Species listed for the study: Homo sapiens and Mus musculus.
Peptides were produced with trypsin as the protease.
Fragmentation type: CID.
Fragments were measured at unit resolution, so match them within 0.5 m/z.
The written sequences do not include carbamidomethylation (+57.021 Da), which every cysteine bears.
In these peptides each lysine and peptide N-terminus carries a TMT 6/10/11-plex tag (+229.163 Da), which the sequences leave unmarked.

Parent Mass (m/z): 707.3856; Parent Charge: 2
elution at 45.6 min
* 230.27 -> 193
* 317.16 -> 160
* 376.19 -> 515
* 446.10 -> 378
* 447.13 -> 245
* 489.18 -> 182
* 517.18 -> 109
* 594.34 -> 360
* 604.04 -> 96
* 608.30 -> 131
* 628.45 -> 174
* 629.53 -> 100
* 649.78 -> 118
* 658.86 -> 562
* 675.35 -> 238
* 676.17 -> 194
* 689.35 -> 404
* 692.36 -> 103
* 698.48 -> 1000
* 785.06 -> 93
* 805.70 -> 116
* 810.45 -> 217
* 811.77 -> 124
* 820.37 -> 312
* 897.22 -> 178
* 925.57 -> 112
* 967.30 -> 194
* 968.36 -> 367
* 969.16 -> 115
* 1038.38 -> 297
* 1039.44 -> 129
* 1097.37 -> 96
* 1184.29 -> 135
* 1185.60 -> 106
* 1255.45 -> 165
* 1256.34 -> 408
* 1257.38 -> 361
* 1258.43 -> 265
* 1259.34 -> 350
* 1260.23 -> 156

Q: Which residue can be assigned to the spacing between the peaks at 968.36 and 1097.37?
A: Peak-to-peak difference 129.01; matches glutamate (E), residue mass 129.04.

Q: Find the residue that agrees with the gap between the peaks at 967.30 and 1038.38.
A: A difference of 71.08 is observed; it matches alanine (A), residue mass 71.04.

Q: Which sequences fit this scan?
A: SEASSEFAK, 99%

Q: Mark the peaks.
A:
mz,ion
317.16,b1
376.19,y1
446.10,b2
489.18,a3
517.18,b3
594.34,y3
604.04,b4
698.48,p-H2O²⁺
810.45,y5
820.37,b6
897.22,y6
967.30,b7
968.36,y7
1038.38,b8
1039.44,b8 13C
1097.37,y8

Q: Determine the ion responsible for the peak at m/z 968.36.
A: The ion y7 gives the peak at m/z 968.36; it corresponds to the last 7 residues (ASSEFAK), charge 1+.